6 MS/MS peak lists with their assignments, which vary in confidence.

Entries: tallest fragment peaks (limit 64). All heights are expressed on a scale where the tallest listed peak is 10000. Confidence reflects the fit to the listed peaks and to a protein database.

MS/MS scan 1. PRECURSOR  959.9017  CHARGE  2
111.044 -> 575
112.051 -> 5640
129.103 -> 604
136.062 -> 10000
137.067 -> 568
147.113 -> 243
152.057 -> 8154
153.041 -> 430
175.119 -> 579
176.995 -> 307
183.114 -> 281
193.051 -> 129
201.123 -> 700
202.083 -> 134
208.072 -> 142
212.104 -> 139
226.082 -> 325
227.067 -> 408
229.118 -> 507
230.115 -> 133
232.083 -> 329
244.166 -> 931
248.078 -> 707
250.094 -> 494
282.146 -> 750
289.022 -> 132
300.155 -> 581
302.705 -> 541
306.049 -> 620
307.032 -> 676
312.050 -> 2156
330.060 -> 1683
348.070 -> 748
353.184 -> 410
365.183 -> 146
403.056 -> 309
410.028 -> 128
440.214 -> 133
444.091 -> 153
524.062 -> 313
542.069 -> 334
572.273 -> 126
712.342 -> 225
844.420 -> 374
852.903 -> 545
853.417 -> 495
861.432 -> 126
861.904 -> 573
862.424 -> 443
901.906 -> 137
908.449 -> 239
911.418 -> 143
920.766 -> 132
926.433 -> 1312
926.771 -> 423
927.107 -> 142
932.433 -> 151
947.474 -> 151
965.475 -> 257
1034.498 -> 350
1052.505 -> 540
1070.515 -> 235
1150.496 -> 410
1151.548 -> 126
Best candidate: EVAAS(ph)NVSGGESRPSS(ph)PK [very low, 15%]; EVAASNVSGGESRPS(ph)S(ph)PK [very low, 15%]; EVAASNVSGGES(ph)RPSS(ph)PK [very low, 15%]; EVAASNVS(ph)GGESRPSS(ph)PK [very low, 10%]
Localization is not certain.
Fragment ions, taking the likeliest candidate:
244.17	y2
282.15	b3-H2O
201.12	a2
129.10	y1-H2O
300.16	b3
229.12	b2
1150.50	y11-H2O
353.18	b4-H2O
147.11	y1
1070.52	y11-H3PO4
440.21	b5-H3PO4

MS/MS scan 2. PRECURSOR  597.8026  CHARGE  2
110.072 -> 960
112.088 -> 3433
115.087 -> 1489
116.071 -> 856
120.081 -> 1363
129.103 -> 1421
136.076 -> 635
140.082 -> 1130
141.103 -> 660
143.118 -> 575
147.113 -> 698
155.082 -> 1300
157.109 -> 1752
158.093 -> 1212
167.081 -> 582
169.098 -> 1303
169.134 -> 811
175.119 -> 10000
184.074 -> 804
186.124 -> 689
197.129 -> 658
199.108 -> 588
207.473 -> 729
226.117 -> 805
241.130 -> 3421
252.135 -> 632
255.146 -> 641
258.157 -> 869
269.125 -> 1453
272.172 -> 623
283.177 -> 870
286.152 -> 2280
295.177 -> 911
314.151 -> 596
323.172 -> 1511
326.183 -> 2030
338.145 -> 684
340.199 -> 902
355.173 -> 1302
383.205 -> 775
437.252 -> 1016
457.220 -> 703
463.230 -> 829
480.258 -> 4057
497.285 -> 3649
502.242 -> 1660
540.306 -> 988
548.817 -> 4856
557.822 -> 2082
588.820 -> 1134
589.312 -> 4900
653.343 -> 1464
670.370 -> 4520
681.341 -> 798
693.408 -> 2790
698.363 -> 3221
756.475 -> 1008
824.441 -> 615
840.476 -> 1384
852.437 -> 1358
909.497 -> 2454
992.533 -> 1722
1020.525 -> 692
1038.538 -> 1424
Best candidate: RS(ph)DAGQLVLR [low, 60%]
Fragment ions:
175.12	y1
548.82	p-H3PO4²⁺
112.09	Imm-R-NH3
157.11	y1-H2O
502.24	b9-NH3²⁺
158.09	y1-NH3
756.48	y7

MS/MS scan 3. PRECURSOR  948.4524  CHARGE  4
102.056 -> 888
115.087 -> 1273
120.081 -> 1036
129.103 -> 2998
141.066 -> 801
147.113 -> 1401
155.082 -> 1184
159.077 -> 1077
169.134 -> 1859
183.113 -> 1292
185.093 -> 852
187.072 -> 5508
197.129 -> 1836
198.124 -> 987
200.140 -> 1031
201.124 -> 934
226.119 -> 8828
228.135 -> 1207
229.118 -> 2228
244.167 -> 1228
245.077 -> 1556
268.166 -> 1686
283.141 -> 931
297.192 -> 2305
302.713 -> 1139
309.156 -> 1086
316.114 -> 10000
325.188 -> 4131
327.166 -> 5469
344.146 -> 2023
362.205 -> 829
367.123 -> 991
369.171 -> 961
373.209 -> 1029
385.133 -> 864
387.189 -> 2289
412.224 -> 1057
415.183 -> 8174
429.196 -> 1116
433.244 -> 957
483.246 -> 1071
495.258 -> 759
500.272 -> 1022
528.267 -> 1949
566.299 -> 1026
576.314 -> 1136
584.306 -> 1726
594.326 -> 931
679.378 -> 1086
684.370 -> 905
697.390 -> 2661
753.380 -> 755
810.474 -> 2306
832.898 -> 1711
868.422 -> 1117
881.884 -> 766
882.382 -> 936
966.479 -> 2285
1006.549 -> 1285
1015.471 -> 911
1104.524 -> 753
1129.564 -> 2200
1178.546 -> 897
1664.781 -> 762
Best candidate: ADEVIPGAVSTALLPQTPVAPESES(ph)EPSRPAT(ph)ATNK [very low, 30%]; ADEVIPGAVSTALLPQTPVAPESESEPS(ph)RPAT(ph)ATNK [very low, 25%]; ADEVIPGAVSTALLPQTPVAPES(ph)ESEPSRPAT(ph)ATNK [very low, 15%]; ADEVIPGAVSTALLPQTPVAPESES(ph)EPS(ph)RPATATNK [very low, 5%]
Localization is not certain.
Fragment ions, taking the likeliest candidate:
316.11	b3
226.12	int. PGA
415.18	b4
187.07	b2
327.17	int. PQT
325.19	int. PGAV
129.10	y1-H2O
387.19	a4
344.15	int. DEV
528.27	b5
268.17	int. IPG
147.11	y1
228.14	int. GAV
309.16	int. PQT-H2O
159.08	a2
373.21	int. STAL
500.27	a5
433.24	y4
882.38	y16-H3PO4²⁺+i
594.33	int. PQTPVA
1015.47	y19-H3PO4²⁺
684.37	y7-H3PO4
1178.55	y22-H3PO4²⁺
102.06	Imm-E
362.21	y3
881.88	y16-H3PO4²⁺
753.38	b8
1104.52	y10-H2O

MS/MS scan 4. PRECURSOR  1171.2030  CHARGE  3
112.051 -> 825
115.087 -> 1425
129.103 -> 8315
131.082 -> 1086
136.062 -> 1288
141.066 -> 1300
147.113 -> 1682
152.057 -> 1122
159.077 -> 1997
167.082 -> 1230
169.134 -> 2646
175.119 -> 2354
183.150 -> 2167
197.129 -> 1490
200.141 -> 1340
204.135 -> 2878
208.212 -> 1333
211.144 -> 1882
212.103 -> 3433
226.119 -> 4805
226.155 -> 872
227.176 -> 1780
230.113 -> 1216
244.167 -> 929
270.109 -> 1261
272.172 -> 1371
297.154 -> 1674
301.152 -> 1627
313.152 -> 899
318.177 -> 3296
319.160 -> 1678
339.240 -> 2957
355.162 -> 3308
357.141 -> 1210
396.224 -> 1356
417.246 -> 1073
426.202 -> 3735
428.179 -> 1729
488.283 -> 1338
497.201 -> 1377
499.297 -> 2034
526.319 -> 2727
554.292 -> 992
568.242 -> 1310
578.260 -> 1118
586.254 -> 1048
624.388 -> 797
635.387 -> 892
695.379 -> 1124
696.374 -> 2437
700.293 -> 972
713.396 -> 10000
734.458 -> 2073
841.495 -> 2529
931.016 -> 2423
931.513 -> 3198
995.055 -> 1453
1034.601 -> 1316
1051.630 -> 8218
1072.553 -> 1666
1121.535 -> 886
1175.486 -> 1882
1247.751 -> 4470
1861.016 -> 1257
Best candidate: ASATDS(ph)ANES(ph)ESAAAKPQEASTPVPIKPQAVNGK [very low, 30%]; ASATDS(ph)ANESES(ph)AAAKPQEASTPVPIKPQAVNGK [very low, 20%]; ASATDSANES(ph)ES(ph)AAAKPQEASTPVPIKPQAVNGK [very low, 20%]; ASAT(ph)DSANES(ph)ESAAAKPQEASTPVPIKPQAVNGK [very low, 10%]
Localization is not certain.
Fragment ions, taking the likeliest candidate:
713.40	y7
129.10	y1-H2O
1051.63	y10
226.12	int. PQ
1247.75	y12
426.20	int. PQEA
212.10	b3-H2O
355.16	int. PQE
318.18	y3
931.51	y18²⁺+i
339.24	int. PIK
204.14	y2
526.32	y10²⁺
169.13	int. PV-CO
841.50	y8
696.37	y7-NH3
931.02	y18²⁺
183.15	int. PI-CO
159.08	b2
211.14	int. PI
428.18	b5-H2O
147.11	y1
297.15	int. PQA
301.15	y3-NH3
197.13	int. PV
995.06	y19²⁺
396.22	int. PQAV
200.14	int. AK
488.28	y5
1034.60	y10-NH3
141.07	b2-H2O
1861.02	y18
230.11	b3
131.08	a2
417.25	y4
586.25	b7-H3PO4
700.29	b8-H3PO4
313.15	b4-H2O
635.39	int. PIKPQA
226.16	int. KP

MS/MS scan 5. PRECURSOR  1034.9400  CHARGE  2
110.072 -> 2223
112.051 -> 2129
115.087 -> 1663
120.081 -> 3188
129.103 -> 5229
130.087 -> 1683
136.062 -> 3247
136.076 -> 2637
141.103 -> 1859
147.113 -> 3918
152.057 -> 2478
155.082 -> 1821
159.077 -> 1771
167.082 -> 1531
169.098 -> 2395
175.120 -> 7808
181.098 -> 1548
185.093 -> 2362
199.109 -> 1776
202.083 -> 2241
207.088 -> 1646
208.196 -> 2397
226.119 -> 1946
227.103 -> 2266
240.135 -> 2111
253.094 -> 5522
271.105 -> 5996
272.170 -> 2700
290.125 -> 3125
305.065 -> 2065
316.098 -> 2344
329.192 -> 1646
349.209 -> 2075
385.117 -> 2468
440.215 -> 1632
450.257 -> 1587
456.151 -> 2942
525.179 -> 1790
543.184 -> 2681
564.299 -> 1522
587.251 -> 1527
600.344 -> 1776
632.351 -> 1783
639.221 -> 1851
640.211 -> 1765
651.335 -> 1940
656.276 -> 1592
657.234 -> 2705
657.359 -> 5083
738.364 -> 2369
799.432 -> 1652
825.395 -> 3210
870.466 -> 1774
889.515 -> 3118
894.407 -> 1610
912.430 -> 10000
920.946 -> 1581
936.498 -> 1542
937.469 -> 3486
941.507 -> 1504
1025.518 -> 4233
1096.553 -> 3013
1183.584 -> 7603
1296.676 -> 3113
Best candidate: NSSMDS(ph)AISAISSSSNTTTK [low, 60%]; NSS(ph)MDSAISAISSSSNTTTK [very low, 35%]
Localization is not certain.
Fragment ions, taking the likeliest candidate:
912.43	y9
1183.58	y12
271.11	b3-H2O
129.10	y1-H2O
1025.52	y10
147.11	y1
825.40	y8
1296.68	y13
1096.55	y11
738.36	y7
202.08	b2
349.21	y3
651.34	y6
130.09	y1-NH3
450.26	y4
564.30	y5

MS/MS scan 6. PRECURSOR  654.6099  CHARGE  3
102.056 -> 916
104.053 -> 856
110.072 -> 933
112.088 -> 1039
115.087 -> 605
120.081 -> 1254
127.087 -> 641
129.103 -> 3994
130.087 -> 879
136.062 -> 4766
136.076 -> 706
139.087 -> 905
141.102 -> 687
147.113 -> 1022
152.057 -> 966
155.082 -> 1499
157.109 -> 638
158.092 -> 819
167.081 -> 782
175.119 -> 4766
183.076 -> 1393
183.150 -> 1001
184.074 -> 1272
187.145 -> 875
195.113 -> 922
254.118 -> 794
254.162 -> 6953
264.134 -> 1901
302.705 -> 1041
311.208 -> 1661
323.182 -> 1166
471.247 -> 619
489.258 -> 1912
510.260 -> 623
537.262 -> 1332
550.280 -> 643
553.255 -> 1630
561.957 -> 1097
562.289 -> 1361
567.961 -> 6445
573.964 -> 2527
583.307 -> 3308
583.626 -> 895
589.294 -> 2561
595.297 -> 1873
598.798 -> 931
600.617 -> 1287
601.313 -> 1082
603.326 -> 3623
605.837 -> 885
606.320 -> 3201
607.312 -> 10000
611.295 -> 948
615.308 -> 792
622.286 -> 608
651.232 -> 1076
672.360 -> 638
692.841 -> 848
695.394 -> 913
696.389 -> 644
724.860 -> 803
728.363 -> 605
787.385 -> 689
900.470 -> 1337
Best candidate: RPS(ph)M(ox)T(ph)PPRMEPPYAR [fairly high, 90%]
Fragment ions:
607.31	y10²⁺
254.16	b2
175.12	y1
603.33	y5
323.18	b3-H3PO4
651.23	b5-H3PO4
112.09	Imm-R-NH3
611.30	int. PPRME
598.80	y10-NH3²⁺
102.06	Imm-E
104.05	Imm-M
158.09	y1-NH3
136.08	Imm-Y
157.11	y1-H2O
510.26	y8²⁺

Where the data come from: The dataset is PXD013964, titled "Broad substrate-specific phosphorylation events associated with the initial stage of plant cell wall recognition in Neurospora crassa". The sample was taken from Neurospora crassa. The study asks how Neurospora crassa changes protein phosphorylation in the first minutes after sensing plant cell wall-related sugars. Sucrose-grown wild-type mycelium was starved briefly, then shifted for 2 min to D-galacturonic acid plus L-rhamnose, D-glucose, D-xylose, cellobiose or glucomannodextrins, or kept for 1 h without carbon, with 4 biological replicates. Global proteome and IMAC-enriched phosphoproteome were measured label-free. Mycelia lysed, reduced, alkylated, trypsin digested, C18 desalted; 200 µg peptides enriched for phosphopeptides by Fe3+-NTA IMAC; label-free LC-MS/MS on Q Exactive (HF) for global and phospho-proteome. Digestion enzyme: trypsin.